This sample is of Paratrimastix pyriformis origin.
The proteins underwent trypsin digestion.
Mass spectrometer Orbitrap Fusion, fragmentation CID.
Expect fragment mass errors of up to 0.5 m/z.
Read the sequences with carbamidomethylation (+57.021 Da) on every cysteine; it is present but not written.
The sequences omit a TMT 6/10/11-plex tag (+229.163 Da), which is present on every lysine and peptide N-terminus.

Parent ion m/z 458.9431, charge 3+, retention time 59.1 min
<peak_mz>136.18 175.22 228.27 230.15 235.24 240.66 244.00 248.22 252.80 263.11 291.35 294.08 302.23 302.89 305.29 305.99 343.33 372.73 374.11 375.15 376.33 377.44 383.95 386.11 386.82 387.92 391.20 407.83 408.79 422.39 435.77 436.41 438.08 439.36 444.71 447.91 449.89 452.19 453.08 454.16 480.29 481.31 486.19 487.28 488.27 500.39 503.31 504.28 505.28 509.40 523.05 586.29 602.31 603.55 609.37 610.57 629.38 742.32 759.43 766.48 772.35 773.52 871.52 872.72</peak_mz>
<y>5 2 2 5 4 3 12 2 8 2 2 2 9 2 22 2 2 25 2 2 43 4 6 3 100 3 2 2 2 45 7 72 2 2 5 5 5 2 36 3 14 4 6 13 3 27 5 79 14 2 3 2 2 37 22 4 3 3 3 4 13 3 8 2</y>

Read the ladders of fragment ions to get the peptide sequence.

The precursor ion at m/z 458.9431 carries charge 3+, so its neutral mass is 1373.807 Da.

y series, C-terminal end first, starting from the mass of water plus a proton (19.018):
y1 376.33: +357.31 = K(+229.16)
y2 504.28: +127.95 = Q
y3 603.55: +99.27 = V
y4 766.48: +162.93 = Y
Gap from the last y ion to MH+: 608.33 = a stretch of undetermined residues

Reading from the N-terminal end, the b series starts at a proton (1.007):
b1 343.33: +342.32 = L/I with the terminal +229.16
b2 480.29: +136.96 = H
b3 609.37: +129.08 = E
b4 772.35: +162.98 = Y
b5 871.52: +99.17 = V
Final b -> MH+ less water: 485.28 = possibly K(+229.16) + Q

The match is LHEYVQK (calculated mass 1373.807 Da). The mass differences alone cannot distinguish L from I.

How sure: very high, 99%
Fragment assignments:
mz,ion
136.18,immonium Y
240.66,b2++
252.80,y2++
302.23,y3++
305.29,b3++
343.33,b1
376.33,y1
377.44,y1 isotope
383.95,y4++
386.82,b4++
436.41,b5++
453.08,parent-H2O+++
480.29,b2
481.31,b2 isotope
487.28,y2-NH3
488.27,y2-NH3 isotope
500.39,b6++
504.28,y2
505.28,y2 isotope
603.55,y3
609.37,b3
766.48,y4
772.35,b4
773.52,b4 isotope
871.52,b5
872.72,b5 isotope